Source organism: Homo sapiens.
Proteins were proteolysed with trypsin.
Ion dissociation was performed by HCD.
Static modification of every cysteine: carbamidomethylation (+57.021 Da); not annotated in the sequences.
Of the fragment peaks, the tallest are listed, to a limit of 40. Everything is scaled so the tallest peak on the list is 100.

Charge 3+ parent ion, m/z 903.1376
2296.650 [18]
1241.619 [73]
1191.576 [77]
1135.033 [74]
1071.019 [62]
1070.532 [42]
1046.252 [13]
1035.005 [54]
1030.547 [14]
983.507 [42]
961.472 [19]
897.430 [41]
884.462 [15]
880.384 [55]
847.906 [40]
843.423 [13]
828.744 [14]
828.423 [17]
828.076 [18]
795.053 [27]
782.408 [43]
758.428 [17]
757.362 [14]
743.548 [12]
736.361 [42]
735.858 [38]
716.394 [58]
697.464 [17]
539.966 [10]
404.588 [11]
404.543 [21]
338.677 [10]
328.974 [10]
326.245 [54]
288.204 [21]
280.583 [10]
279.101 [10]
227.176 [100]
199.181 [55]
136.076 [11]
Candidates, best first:
  LLVLEAFQVSHPCRQ(+0.98)PDTPTELR, 99%
Formula: C119H191N33O37S
Backbone bonds with an ion: 11 of 22
Protein: Maleylacetoacetate isomerase (GSTZ1, O43708)
Measured neutral mass: 2706.391 Da
Order not shown by the fragments: S10-H11, P12-D17, T18-E21, L22-R23
Peak labels:
227.18 → b2
1191.58 → y20²⁺
1135.03 → y19²⁺
716.39 → y6
199.18 → a2
1035.01 → y17²⁺
326.25 → b3
736.36 → y12²⁺ 13C
1070.53 → y18²⁺
897.43 → y15²⁺
847.91 → y14²⁺
735.86 → y12²⁺
288.20 → y2
961.47 → y16²⁺